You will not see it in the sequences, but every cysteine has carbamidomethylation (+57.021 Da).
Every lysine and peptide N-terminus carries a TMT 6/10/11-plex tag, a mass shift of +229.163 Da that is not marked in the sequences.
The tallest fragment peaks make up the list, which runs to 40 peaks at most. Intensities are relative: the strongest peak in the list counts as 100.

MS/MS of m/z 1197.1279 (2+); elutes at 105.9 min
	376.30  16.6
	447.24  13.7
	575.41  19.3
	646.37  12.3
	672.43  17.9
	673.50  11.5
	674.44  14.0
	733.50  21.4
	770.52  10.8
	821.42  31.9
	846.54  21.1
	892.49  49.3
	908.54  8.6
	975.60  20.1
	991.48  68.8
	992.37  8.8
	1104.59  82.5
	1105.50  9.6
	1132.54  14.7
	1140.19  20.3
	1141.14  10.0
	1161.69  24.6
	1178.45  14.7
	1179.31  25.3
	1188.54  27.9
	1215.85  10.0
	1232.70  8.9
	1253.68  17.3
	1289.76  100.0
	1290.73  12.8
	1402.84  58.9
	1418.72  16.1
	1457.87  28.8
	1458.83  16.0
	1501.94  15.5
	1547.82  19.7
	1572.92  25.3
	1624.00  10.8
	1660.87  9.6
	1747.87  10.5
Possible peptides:
1. SNSSSEAVLGQEELSAQAK	almost certain, 99%
Modifications: only the fixed ones; Molecular formula: C94[13C]8H171N25[15N]2O38; Theoretical neutral mass: 2392.2487 Da; Mass error: -3.1 ppm; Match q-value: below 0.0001; Residues the ladder does not order: S1-E6, Q11-E12
Fragment assignments: {"y1": 376.30, "y2": 447.24, "y3": 575.41, "y4": 646.37, "y5": 733.50, "y6": 846.54, "y7": 975.60, "y9": 1232.70, "y10": 1289.76, "y11": 1402.84, "y12": 1501.94, "y13": 1572.92, "b6": 821.42, "b7": 892.49, "b8": 991.48, "b10": 1161.69, "b12": 1418.72, "b13": 1547.82, "b14": 1660.87, "b15": 1747.87, "b5-H2O": 674.44, "b9 or y8": 1104.59, "b8 iso1": 992.37, "y10 iso1": 1290.73}

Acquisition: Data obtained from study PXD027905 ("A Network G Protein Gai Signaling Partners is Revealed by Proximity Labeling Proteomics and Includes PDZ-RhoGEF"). The sample was prepared from Homo sapiens. Enzyme used for proteolysis: trypsin. Run on Orbitrap Fusion, fragmented with CID. Fragment masses are of low resolution, good to about 0.5 m/z.